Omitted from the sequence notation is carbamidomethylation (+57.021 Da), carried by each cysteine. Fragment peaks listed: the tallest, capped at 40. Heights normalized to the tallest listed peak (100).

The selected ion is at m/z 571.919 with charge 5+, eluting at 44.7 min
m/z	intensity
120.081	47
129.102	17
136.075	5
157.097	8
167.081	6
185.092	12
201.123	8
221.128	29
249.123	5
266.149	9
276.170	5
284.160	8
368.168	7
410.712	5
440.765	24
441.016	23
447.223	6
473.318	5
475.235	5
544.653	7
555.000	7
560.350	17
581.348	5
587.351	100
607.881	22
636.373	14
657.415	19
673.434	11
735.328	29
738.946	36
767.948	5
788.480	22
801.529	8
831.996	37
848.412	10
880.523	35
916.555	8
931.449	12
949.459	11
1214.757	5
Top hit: FKNTEDITFPSVYVGLKDKLSGIRK
Confidence: 99%
Bond coverage: 15 of 24
Source protein: Tripartite motif-containing protein 16 (TRIM16, O95361)
Location: 288-312
Organism: Homo sapiens
Matched peaks: 120.081: imm. F, 129.102: y1-H2O, 136.075: imm. Y, 157.097: internal VG, 167.081: internal PS-H2O, 185.092: internal PS, 201.123: internal LS, 221.128: internal TF-CO, 249.123: internal TF, 266.149: internal PSV-H2O, 276.170: b2, 284.160: internal PSV, 368.168: b6++, 447.223: internal PSVY, 473.318: y4, 475.235: b8++, 555.000: y15+++, 560.350: y5, 587.351: y16+++, 607.881: y11++, 636.373: y17+++, 657.415: y12++, 673.434: y6, 735.328: b6, 738.946: y13++, 788.480: y14++, 801.529: y7, 831.996: y15++, 848.412: b7, 880.523: y16++, 916.555: y8, 931.449: b8-H2O, 949.459: b8, 1214.757: y11

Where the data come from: The sample originates from Homo sapiens. Protease for the digest: trypsin. Dissociation method: HCD.